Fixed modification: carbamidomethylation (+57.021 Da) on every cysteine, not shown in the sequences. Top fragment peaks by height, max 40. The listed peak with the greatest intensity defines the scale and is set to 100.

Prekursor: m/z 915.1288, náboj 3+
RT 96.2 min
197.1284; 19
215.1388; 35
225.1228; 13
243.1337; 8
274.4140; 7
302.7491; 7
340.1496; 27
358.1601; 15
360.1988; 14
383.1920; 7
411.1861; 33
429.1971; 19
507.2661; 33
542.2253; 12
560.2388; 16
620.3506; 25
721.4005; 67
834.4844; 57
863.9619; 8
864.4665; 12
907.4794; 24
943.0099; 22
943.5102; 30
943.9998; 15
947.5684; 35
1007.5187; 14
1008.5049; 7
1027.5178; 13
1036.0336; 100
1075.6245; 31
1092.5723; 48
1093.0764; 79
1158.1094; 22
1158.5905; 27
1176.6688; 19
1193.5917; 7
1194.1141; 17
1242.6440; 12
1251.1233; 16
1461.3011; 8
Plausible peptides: no reliable match
Observed mass: 2742.365 Da

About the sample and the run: Derived from Drosophila melanogaster. The peptides come from proteins digested with trypsin. These are HCD spectra acquired on Q Exactive HF.